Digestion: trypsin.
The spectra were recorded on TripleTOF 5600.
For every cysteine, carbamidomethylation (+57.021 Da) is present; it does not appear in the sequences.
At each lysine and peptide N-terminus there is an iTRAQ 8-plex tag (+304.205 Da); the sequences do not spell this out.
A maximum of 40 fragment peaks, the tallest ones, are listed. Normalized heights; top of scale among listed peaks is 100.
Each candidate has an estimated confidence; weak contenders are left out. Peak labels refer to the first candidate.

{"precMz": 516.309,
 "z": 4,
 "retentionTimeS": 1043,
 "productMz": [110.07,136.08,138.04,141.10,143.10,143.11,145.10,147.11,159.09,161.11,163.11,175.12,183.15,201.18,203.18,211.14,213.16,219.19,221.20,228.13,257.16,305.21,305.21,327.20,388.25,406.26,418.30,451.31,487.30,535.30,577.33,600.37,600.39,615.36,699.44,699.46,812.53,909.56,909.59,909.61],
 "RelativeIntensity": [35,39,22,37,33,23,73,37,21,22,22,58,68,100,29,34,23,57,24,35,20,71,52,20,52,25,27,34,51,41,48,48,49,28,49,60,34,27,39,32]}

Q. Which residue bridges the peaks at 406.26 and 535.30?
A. With a residue mass of 129.04, glutamate (E) matches the gap of 129.04.

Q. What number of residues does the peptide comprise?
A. The peptide has 13 residues.

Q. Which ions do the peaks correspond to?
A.
175.12 → y1 +R
487.30 → y4 +NVV
600.39 → y5 +L
699.46 → y6 +V
812.53 → y7 +L
909.59 → y8 +P
406.26 → b1 +T
535.30 → b2 +E
577.33 → b5++ +EGK
257.16 → y2-NH3
327.20 → VLN internal
305.21 → tag ion

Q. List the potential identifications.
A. TEEGKPLVLNVVR, probability 0.99

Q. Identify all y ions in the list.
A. y1, y4, y5, y6, y7 and y8.